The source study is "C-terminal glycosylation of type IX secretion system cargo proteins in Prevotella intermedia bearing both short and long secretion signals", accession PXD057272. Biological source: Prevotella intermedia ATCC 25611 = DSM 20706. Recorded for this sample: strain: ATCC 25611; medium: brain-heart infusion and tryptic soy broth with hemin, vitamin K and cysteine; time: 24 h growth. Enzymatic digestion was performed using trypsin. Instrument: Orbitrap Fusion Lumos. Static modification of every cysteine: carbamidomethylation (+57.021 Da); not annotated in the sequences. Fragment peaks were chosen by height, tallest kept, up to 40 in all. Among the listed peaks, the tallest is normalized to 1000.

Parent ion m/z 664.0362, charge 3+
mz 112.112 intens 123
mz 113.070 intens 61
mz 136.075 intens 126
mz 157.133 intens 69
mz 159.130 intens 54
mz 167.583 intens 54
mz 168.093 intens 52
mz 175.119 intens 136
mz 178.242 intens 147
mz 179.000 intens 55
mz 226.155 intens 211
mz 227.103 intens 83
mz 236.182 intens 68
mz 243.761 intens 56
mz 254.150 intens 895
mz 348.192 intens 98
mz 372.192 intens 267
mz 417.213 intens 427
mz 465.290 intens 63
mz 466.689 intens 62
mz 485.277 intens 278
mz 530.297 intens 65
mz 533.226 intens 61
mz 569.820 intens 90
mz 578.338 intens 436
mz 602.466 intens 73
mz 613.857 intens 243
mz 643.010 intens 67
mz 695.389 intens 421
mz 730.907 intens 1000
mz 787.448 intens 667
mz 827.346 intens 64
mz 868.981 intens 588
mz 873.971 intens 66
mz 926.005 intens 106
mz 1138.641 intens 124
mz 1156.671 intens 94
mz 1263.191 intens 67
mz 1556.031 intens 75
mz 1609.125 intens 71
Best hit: (+26)-INYLAYAPEIAAVMLRR
Posterior probability: 85%
Precursor error: -0.1 ppm | Explained intensity: 76% | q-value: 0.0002 | Observed mass: 1989.087 Da
Peak labels:
175.119,y1
465.290,y8^2+
578.338,y10^2+
613.857,y11^2+
695.389,y12^2+
730.907,y13^2+
787.448,y14^2+
868.981,y15^2+
926.005,y16^2+
254.150,b2
417.213,b3
530.297,b4
1138.641,y10-17
569.820,y10-17^2+
112.112,a1
226.155,a2
227.103,int. PE
348.192,int. YLA
136.075,immonium Y